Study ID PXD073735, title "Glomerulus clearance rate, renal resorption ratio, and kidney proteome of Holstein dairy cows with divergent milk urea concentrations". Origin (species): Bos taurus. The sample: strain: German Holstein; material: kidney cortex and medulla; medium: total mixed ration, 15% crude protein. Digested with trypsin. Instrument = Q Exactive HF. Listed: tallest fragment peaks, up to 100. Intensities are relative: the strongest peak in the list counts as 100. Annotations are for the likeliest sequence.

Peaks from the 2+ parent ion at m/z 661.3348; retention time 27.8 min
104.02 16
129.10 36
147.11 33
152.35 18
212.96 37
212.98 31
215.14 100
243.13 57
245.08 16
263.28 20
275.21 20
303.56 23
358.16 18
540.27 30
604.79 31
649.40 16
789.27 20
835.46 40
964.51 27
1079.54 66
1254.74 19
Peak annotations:
ion	m/z
y1	147.11
y2	275.21
y5	649.40
y7	835.46
y8	964.51
y9	1079.54
y9^2+	540.27
y10^2+	604.79
b2	243.13
b3	358.16
y1-H2O	129.10
a2	215.14
internal ED	245.08
Putative peptide: LEDEGEQFVKK
Confidence in the match: high
Mods: none; Elemental formula: C58H92N14O21; Calculated monoisotopic mass: 1320.6561 Da; Cleavages seen: 7 of 10; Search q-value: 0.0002; Species: Bos taurus; Neutral mass: 1320.655 Da; Order taken from the database: G5-E6, Q7-V9